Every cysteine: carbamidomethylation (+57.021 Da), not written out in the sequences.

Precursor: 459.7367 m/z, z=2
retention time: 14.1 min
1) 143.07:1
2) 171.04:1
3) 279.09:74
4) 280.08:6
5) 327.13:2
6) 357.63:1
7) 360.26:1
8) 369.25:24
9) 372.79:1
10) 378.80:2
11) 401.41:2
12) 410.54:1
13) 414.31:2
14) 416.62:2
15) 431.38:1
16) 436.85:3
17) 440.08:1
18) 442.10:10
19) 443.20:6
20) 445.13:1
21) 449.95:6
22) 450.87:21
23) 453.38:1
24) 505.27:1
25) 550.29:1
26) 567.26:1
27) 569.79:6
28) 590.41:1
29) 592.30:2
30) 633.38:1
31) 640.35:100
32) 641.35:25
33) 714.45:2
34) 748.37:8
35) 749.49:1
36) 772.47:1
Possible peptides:
  AVRSPEPY - confident, 99%
Modified residues: none | Elemental formula: C41H63N11O13 | Calculated mass: 917.4607 Da | Share of listed intensity explained: 79% | Backbone bonds with an ion: 4 of 7 | Protein: Large ribosomal subunit protein uL6 (rplF, P46898) | Measured neutral mass: 917.459 Da | Cleavage: one end was not made by the enzyme
Assigned peaks:
m/z 640.35: b6
m/z 279.09: y2
m/z 641.35: b6 13C
m/z 369.25: b7^2
m/z 450.87: prec-H2O^2
m/z 748.37: y6
m/z 327.13: b3
m/z 592.30: y5
m/z 749.49: y6 13C

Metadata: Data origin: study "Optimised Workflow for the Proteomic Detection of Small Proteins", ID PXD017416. The sample was taken from Bacillus subtilis subsp. subtilis str. 168. Conditions of this sample: strain: 168 trp+; material: cells (intracellular proteins); extract: Lys-C digest; method: LTQ Orbitrap Elite, CID. Precursors were fragmented using CID. Low-resolution MS/MS; allow 0.5 m/z on fragment masses.